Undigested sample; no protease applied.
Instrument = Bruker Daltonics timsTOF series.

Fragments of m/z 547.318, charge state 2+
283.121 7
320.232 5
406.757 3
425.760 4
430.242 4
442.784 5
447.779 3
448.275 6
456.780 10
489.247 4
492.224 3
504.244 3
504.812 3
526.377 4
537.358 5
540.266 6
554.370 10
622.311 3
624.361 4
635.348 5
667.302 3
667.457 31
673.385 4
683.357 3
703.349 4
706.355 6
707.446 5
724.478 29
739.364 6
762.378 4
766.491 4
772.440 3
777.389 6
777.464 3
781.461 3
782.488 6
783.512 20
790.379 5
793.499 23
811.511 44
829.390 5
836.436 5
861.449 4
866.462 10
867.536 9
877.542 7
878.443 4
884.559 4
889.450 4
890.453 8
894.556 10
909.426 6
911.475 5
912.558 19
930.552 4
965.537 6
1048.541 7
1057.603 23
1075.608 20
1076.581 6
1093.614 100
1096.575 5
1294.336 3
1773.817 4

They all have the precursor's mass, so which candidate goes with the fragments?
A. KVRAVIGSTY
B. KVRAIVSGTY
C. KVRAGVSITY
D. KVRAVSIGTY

Option A: KVRAVIGSTY.

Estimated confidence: 99%
Interpreted peaks:
811.511,b8
667.457,b6
724.478,b7
793.499,b8-H2O
783.512,a8
912.558,b9
894.556,b9-H2O
554.370,b5
456.780,b9++
866.462,y8
283.121,y2
965.537,y9
540.266,y5
448.275,b9-NH3++
537.358,b5-NH3
707.446,b7-NH3
526.377,a5
884.559,a9
447.779,b9-H2O++